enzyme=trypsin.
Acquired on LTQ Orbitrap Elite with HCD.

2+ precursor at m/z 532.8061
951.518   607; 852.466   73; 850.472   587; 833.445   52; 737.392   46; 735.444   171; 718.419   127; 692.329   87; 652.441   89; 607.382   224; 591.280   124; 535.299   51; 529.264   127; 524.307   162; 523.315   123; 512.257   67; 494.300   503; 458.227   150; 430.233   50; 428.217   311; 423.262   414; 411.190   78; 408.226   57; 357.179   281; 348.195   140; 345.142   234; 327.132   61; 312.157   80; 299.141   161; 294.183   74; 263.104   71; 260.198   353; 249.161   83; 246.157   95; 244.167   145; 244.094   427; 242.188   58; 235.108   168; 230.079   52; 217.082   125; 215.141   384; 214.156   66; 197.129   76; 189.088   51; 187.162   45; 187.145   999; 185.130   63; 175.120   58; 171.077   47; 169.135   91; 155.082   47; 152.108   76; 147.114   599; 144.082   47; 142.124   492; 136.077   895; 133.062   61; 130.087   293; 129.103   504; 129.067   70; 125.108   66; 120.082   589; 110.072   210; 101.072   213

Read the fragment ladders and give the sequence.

The precursor has m/z 532.8061 and charge 2+, which gives a neutral mass of 1063.598 Da.

y series from the C-terminal end, starting value H2O + H+ (19.018):
y1 147.114: +128.096 = K
y2 260.198: +113.084 = L/I
y3 423.262: +163.064 = Y
y4 494.300: +71.038 = A
y5 607.382: +113.082 = L/I
y6 735.444: +128.062 = Q
y7 850.472: +115.028 = D
y8 951.518: +101.046 = T
Difference between MH+ and the last y ion: 113.09 = L/I

With a proton (1.007) as the starting point, the b ladder from the N-terminus reads:
b2 215.141: +214.134 = possibly L/I + T
b4 458.227: +243.086 = possibly D + Q, or E + N, or G + W

Matched to ITDQIAYLK, 1063.591 Da calc. These steps cannot tell L from I.

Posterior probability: 99%
Ion assignments: 147.114 y1, 260.198 y2, 423.262 y3, 494.300 y4, 607.382 y5, 735.444 y6, 850.472 y7, 951.518 y8, 215.141 b2, 458.227 b4, 129.103 y1-H2O, 130.087 y1-NH3, 242.188 y2-H2O, 718.419 y6-NH3, 833.445 y7-NH3, 197.129 b2-H2O, 312.157 b3-H2O, 187.145 a2, 430.233 a4, 185.130 int(IA), 189.088 int(TD-CO), 217.082 int(TD), 235.108 int(AY), 244.094 int(DQ), 327.132 int(TDQ-H2O), 345.142 int(TDQ), 348.195 int(IAY), 357.179 int(DQI), 428.217 int(DQIA), 101.072 immonium Q, 136.077 immonium Y